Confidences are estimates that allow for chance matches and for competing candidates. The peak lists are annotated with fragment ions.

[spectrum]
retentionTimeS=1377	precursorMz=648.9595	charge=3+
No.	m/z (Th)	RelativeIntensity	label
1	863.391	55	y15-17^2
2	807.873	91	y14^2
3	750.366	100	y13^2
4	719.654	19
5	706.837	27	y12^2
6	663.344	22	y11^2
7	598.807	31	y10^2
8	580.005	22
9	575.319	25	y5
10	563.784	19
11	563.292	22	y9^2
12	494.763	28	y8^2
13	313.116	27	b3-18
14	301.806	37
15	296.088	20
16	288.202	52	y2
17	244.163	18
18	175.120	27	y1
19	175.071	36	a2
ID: DSQDSSEAHRQEASELR, probability 99%
Mods: none; Calculated monoisotopic mass: 1943.8569 Da; Mass error: -0.1 ppm; Cleavages seen: 10 of 16; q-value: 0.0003; Source protein: Rootletin (Crocc, Q8CJ40); Position in protein: 1187-1203; Observed mass: 1943.857 Da

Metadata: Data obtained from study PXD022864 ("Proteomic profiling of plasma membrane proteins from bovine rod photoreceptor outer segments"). The study's record names Bos taurus and Mus musculus. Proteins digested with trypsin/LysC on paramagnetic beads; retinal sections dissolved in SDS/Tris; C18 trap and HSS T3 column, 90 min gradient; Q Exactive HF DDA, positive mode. Experimental condition: material: retina serial section; section number: 5. Digestion protease: trypsin. Acquisition: HCD on Q Exactive HF.